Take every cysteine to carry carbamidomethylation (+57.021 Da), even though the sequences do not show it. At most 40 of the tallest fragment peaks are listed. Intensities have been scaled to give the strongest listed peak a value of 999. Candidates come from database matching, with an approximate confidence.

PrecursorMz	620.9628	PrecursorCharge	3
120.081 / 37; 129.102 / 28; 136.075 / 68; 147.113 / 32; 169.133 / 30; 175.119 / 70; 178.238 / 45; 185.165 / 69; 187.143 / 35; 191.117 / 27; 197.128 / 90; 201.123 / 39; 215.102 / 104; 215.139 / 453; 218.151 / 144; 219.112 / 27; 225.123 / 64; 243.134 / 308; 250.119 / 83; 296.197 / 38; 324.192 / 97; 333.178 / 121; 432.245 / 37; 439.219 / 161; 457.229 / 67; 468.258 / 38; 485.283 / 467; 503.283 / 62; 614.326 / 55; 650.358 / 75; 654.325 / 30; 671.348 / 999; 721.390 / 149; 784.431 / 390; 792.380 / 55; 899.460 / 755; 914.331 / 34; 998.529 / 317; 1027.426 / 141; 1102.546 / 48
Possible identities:
#1 NYDGPHDDIIAFAVN[+0.9840]AK, secure, 99%
Theoretical neutral mass: 1859.8690 Da
Intensity explained: 19%
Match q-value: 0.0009
Organism: Trichoplusia ni
Measured neutral mass: 1859.867 Da
Residues the ladder does not order: N1-Y2, D3-D8
Annotated peaks: y1 147.113; y2 218.151; y3 333.178; y4 432.245; y5 503.283; y6 650.358; y7 721.390; y15(2+) 792.380; b8 914.331; b9 1027.426; y1-18 129.102; y2-17 201.123; a2 250.119; Imm-F 120.081; Imm-Y 136.075

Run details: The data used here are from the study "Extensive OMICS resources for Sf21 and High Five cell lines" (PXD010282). The study's record names Spodoptera frugiperda and Trichoplusia ni. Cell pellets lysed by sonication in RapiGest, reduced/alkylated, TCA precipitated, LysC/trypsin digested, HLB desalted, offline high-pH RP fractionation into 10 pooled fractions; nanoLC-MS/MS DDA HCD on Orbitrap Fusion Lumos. Experimental condition: strain: High Five; material: cells; extract: tryptic peptides, high pH reversed-phase prefractionated; method: MaxQuant Andromeda peak list, HCD FTMS. The proteins were cleaved with trypsin. Fragments with a clear isotope pattern were recalculated as singly charged ions.